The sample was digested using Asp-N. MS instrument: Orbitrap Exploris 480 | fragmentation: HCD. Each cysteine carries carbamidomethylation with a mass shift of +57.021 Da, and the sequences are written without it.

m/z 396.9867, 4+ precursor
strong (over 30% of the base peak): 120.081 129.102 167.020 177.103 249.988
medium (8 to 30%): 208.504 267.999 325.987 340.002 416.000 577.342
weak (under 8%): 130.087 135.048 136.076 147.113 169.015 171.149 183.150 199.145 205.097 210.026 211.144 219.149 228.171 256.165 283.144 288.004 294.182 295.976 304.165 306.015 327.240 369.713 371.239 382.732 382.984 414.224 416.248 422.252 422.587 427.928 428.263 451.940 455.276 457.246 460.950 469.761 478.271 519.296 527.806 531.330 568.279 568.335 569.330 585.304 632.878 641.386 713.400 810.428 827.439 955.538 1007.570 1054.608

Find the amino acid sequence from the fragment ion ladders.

Precursor (4+) at m/z 396.9867: neutral mass 1583.918 Da.

y series | from C-terminus | start H2O + H+ (19.018):
y1 147.113: +128.095 = K
y2 294.182: +147.069 = F
y3 457.246: +163.064 = Y
y4 585.304: +128.058 = Q
y5 713.400: +128.096 = K
y6 827.439: +114.039 = N
y7 955.538: +128.099 = K
y8 1054.608: +99.070 = V
What is left from the last y ion to MH+: 530.32 = an unread stretch

b series from the N-terminal end, starting value H+ (1.007):
b2 205.097: +204.090 = a gap that fits F + G (order open)
b3 304.165: +99.068 = V
b5 531.330: +227.165 = a gap that fits K + V (order open)

So far the sequence reads (204.090 Da)V(227.165 Da)VKNKQYFK, with masses in place of the unread parts.

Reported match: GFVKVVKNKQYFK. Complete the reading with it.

204.090 = GF (calculated 204.090)
227.165 = KV (calculated 227.163)
Its calculated mass is 1583.919 Da, and the precursor gives 1583.918.

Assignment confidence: confident
Explained peaks:
immonium F 120.081
y1-H2O 129.102
y1-NH3 130.087
immonium Y 136.076
y1 147.113
a2 177.103
b2 205.097
y2 294.182
b3 304.165
int. VKV 327.240
b7-NH3^2 371.239
y12^4 382.732
y12^4 iso1 382.984
y6^2 414.224
y10^3 427.928
b8-NH3^2 428.263
y3 457.246
y11^3 460.950
y7-NH3^2 469.761
y7^2 478.271
y8-NH3^2 519.296
y8^2 527.806
b5 531.330
y4-NH3 568.279
y9^2 577.342
y4 585.304
y10-NH3^2 632.878
y10^2 641.386
y5 713.400
y6 827.439
y7 955.538
y8 1054.608